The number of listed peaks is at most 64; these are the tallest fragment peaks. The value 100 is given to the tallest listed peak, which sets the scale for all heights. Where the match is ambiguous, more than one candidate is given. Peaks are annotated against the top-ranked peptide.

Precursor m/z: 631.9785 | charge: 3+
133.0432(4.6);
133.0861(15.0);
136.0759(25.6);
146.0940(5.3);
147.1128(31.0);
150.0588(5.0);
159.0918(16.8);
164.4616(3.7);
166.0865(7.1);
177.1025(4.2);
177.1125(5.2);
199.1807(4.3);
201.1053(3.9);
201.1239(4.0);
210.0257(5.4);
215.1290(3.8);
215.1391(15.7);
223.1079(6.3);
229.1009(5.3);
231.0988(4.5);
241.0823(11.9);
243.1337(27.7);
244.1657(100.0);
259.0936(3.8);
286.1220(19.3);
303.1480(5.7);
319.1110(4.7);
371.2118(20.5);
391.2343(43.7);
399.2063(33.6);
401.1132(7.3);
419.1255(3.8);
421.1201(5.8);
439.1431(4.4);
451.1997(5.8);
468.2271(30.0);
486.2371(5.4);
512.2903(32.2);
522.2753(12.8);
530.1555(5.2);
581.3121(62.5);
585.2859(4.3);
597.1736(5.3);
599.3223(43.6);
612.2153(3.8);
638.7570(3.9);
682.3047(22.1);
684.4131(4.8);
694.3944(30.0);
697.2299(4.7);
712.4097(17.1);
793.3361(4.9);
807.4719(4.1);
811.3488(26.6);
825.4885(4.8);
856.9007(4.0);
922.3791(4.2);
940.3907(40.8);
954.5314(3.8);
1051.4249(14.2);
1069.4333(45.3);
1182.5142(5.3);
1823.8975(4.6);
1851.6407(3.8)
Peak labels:
imm. C(cam): 133.0432
y1: 147.1128
a2: 201.1053
internal LS: 201.1239
internal LE-CO: 215.1391
b2: 229.1009
internal EE-CO: 231.0988
internal EE-H2O: 241.0823
internal LE: 243.1337
y2: 244.1657
internal EE: 259.0936
b3: 286.1220
a4: 371.2118
y3: 391.2343
b4: 399.2063
internal EEC[+57.0215]-H2O: 401.1132
internal EEC[+57.0215]: 419.1255
internal EC[+57.0215]M: 421.1201
b5: 512.2903
y4: 522.2753
b6-H2O: 581.3121
b6: 599.3223
y5: 682.3047
a7: 684.4131
b7-H2O: 694.3944
b7: 712.4097
y6-H2O: 793.3361
y6: 811.3488
b8: 825.4885
y7-H2O: 922.3791
y7: 940.3907
b9: 954.5314
y8-H2O: 1051.4249
y8: 1069.4333
y9: 1182.5142
Candidate: PMGILSILEEEC[+57.0215]MFPK
Estimated confidence: 0.99
Competing matches: none
Mods: carbamidomethylation on C12
Mass error: +2.7 ppm
Share of listed intensity explained: 78%
Bond coverage: 14 of 15
Measured neutral mass: 1892.914 Da
Residues whose order the peaks leave open: P1-M2

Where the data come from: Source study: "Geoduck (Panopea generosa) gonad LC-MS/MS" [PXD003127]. Conditions of this sample: organism: Panopea generosa; material: gonad. Peptides were generated by digestion with trypsin. Note that the data were acquired on Q Exactive with HCD fragmentation.